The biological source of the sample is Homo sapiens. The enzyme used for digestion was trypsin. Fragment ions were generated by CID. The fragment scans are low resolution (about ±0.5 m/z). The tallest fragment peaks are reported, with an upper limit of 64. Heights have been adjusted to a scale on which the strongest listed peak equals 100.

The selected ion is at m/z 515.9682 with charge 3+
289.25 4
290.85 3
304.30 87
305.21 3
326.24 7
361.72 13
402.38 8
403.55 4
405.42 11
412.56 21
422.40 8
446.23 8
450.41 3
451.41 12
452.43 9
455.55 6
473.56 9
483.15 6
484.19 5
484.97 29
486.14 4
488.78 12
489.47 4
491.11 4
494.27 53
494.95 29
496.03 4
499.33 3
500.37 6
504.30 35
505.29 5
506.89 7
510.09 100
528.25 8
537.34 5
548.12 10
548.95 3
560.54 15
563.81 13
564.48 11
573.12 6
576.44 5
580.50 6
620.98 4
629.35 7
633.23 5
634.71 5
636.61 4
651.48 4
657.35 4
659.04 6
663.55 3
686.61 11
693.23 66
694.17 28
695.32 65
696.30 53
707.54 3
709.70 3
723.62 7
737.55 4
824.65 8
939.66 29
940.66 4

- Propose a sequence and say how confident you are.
  1. (+304.21)-FGVESDK(+304.21)R (prob. 0.95)

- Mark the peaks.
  {"y2++": 304.30, "y3++": 361.72, "y4++": 405.42, "b5++": 412.56, "precursor-H2O+++": 510.09, "y7++": 548.12, "b7++": 686.61, "b4+": 737.55, "b5+": 824.65, "b6+": 939.66, "b6+ isotope": 940.66}

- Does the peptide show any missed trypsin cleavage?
  1 in total, after K7.